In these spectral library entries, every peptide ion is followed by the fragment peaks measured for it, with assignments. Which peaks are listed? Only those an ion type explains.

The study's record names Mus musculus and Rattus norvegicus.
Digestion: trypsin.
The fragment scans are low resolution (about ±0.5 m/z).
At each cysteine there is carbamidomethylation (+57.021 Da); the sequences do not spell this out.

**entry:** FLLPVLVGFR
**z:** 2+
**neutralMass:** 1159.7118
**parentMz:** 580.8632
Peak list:
233.17 90 [a2]
261.05 242 [b2]
374.10 169 [b3]
379.18 87 [y3]
394.31 88 [y7 2+]
450.82 220 [y8 2+]
478.17 45 [y4]
570.26 22 [b5]
571.90 37 [parent-H2O 2+]
591.42 32 [y5]
683.27 33 [b6]
782.45 79 [b7]
787.40 999 [y7]
788.40 51 [y7 isotope]
839.48 21 [b8]
900.53 278 [y8]
901.53 16 [y8 isotope]
Est. probability: 99%

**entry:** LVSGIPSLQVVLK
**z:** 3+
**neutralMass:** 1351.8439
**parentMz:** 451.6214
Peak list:
185.19 127 [a2]
213.13 195 [b2]
260.18 42 [y2]
359.24 24 [y3]
375.28 69 [b8-H2O 2+]
384.13 25 [b8 2+]
433.29 284 [y8-H2O 2+]
439.66 760 [b9-H2O 2+]
442.30 342 [y8 2+]
445.57 23 [parent-H2O 3+]
458.40 48 [y4]
470.27 150 [b5]
489.85 31 [y9-H2O 2+]
547.26 87 [b11 2+]
561.84 999 [y11-H2O 2+]
570.90 160 [y11 2+]
586.36 144 [y5]
594.94 25 [b12-H2O 2+]
603.87 132 [b12 2+]
611.46 36 [y12-H2O 2+]
699.59 26 [y6]
786.59 22 [y7]
865.57 245 [y8-H2O]
883.60 27 [y8]
Est. probability: 99%

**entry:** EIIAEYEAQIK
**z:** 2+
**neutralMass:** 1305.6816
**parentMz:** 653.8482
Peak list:
215.20 45 [a2]
260.22 51 [y2]
338.11 95 [b3-H2O]
356.23 59 [b3]
388.37 114 [y3]
409.22 125 [b4-H2O]
442.16 47 [y4-NH3]
459.25 194 [y4]
476.21 33 [y8 2+]
528.30 44 [a5]
532.80 236 [y9 2+]
538.29 146 [b5-H2O]
556.24 98 [b5]
588.31 336 [y5]
644.82 573 [parent-H2O 2+]
701.19 107 [b6-H2O]
719.29 46 [b6]
751.39 999 [y6]
830.28 98 [b7-H2O]
862.49 75 [y7-H2O]
880.53 529 [y7]
901.36 97 [b8-H2O]
919.38 132 [b8]
951.50 633 [y8]
1029.38 49 [b9-H2O]
1064.68 262 [y9]
1142.58 188 [b10-H2O]
1160.45 216 [b10]
Est. probability: 99%

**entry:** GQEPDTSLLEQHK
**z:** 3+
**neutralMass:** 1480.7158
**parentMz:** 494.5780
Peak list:
169.12 37 [b2-NH3]
186.10 69 [b2]
298.09 52 [b3-NH3]
315.12 49 [b3]
478.30 51 [y8 2+]
488.75 29 [parent-H2O 3+]
584.36 697 [y10 2+]
639.88 327 [y11-H2O 2+]
648.92 999 [y11 2+]
Est. probability: 99%

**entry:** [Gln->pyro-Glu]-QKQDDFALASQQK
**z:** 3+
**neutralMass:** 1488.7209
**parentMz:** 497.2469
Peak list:
281.22 79 [y5 2+]
328.72 195 [y6-H2O 2+]
337.88 384 [y6 2+]
373.10 213 [b6 2+ or y7 2+]
386.23 70 [y3-NH3]
403.36 76 [y3]
408.91 292 [b7 2+]
456.30 109 [b8-H2O 2+]
465.25 499 [b8 2+ or b4-H2O]
490.36 686 [y4]
491.52 91 [y4 isotope]
500.66 93 [b9 2+]
543.34 290 [y5-H2O]
544.38 410 [b10 2+]
561.39 629 [y5]
562.40 123 [y5 isotope]
598.36 223 [b5]
656.48 110 [y6-H2O]
672.33 94 [b12 2+]
674.36 197 [y6]
728.48 252 [y7-NH3]
745.38 274 [b6]
746.34 86 [b6 isotope]
816.31 999 [b7]
817.44 247 [b7 isotope]
929.52 332 [b8]
1000.40 55 [b9]
Est. probability: 99%

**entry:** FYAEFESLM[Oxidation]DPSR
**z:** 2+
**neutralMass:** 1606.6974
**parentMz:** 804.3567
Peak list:
359.30 367 [y3]
474.22 266 [y4]
621.23 619 [y5]
734.46 835 [y6]
769.35 253 [b6-H2O]
821.33 809 [y7]
950.58 531 [y8]
951.62 152 [y8 isotope]
987.55 202 [b8]
1097.60 999 [y9]
1134.69 177 [b9]
1231.59 177 [b10-H2O]
1249.49 316 [b10]
1297.43 367 [y11]
Est. probability: 99%